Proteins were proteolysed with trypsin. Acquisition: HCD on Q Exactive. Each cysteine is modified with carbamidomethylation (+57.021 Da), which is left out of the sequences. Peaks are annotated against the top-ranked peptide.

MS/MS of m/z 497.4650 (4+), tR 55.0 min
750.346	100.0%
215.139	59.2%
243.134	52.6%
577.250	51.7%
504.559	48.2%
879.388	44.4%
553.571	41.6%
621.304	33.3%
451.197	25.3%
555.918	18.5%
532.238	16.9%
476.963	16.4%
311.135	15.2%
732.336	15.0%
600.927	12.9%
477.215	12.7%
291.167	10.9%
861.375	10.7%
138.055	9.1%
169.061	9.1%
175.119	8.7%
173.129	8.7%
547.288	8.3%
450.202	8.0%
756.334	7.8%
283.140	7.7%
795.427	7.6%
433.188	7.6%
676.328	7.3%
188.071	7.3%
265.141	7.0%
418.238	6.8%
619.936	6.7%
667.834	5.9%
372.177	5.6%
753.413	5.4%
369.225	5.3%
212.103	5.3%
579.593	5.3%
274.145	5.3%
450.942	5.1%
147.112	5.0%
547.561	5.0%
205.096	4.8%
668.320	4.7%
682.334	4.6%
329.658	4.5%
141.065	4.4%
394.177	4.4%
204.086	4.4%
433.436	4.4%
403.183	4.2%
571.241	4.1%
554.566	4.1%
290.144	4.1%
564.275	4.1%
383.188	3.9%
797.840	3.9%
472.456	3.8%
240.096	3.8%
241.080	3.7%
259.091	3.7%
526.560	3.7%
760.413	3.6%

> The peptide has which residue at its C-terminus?
R, arginine.

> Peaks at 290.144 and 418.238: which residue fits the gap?
The observed gap, 128.094, agrees with the residue mass of lysine (K), 128.095.

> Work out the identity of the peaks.
175.119,y1 +R
290.144,y2 +D
418.238,y3 +K
547.288,y4 +E
274.145,y4++
676.328,y5 +E
403.183,y6++ +E
532.238,y8++ +EE
450.202,y10+++ +RE
756.334,y11++ +Y
504.559,y11+++
553.571,y12+++ +M[Oxidation]
577.250,y13+++ +A
433.188,y13++++
600.927,y14+++ +A
619.936,y15+++ +G
265.141,y4-H2O++
329.658,y5-H2O++
394.177,y6-H2O++
169.061,b2-H2O
240.096,b3-H2O
311.135,b4-H2O
433.436,y13++++ iso1

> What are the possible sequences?
EGAAM[Oxidation]YREEEEEEKDR (confidence 0.99)
Likely also present: IEEGICSGK, charge 2, m/z 496.74; its peaks: y1 147.112, b2 243.134, y3 291.167, b3 372.177, y4 451.197, y6 621.304, y7 750.346, y8 879.388